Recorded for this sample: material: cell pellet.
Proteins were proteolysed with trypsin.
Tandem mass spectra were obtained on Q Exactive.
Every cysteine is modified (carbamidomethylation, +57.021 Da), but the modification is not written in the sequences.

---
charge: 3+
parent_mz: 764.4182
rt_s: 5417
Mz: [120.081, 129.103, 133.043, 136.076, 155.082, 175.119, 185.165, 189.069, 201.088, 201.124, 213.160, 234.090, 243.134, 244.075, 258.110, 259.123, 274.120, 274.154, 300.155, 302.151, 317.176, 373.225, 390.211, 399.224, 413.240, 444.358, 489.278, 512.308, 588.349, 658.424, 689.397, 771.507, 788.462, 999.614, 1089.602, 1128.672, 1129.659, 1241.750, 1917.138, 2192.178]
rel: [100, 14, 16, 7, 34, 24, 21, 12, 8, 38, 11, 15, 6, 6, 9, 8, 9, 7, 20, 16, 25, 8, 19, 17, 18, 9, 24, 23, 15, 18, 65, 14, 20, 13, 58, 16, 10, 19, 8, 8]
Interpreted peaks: y(1)+ 175.119; y(4)+ 390.211; y(5)+ 489.278; y(6)+ 588.349; y(7)+ 689.397; y(8)+ 788.462; y(11)+ 1089.602; y(21)+ 2192.178; b(2)+ 213.160; b(4)+ 399.224; b(5)+ 512.308; a(2)+ 185.165; internal PG 155.082; internal AE 201.088; internal VT 201.124; internal IAD 300.155; internal PGF 302.151; internal IADL 413.240; imm. F 120.081
Peptide call: VIADLIAETFEPGFVTVVTGGR
Estimated probability: 99%
Modifications: none
Elemental formula: C105H167N25O32
Intensity explained: 68%
Backbone bonds with an ion: 11 of 21
Protein match: Aldehyde dehydrogenase (HMPREF9195_00087, A0AA87TFZ1)
Residues: 151-172
Neutral mass: 2290.233 Da